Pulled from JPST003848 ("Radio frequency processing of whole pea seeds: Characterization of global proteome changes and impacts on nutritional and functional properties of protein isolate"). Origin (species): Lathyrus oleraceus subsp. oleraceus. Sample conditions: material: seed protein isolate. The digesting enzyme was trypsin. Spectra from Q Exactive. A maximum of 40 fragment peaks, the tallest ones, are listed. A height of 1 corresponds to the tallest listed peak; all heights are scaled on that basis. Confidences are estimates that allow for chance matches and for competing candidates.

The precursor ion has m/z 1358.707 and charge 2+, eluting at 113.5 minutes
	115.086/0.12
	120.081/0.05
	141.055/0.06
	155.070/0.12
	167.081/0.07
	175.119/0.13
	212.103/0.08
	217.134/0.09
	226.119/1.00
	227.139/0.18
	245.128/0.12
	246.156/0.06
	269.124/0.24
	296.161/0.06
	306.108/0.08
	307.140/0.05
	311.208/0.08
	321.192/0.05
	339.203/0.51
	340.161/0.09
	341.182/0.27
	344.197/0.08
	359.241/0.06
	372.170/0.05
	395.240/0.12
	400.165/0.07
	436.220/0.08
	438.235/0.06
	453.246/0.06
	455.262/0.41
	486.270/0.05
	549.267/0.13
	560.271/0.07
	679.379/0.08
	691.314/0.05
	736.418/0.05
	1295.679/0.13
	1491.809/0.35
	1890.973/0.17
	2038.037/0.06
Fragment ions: y1 +R at 175.119, y2 +A at 246.156, y3 +L at 359.241, y6 +MFV at 736.418, y11 at 1295.679, y13 +PV at 1491.809, y17 at 1890.973, y18 +F at 2038.037, b2 +[Acetyl]-AL at 227.139, b3 +N at 341.182, b4 +P at 438.235, b6 +QL at 679.379, b5-NH3 at 549.267, internal PNG at 269.124, internal PQL at 339.203, internal NPQ at 340.161, internal VPF at 344.197, internal PNGM at 400.165, internal LNPQ at 453.246, internal PQLF at 486.270, internal PFVSE at 560.271, internal PFVSEM at 691.314, Imm-F at 120.081
Suggested sequence: [Acetyl]-ALNPQLFPNGMPVPFVSEMFVLAR [highly likely, 90%]
Modifications: acetylation on the N-terminus | Elemental formula: C127H194N30O32S2 | Calculated monoisotopic mass: 2715.3917 Da | Intensity explained: 53% | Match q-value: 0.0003 | Organism: Pisum sativum | Residues the ladder does not order: A1-L2, Q5-L6, P8-M11, P12-V13, P14-E18, M19-V21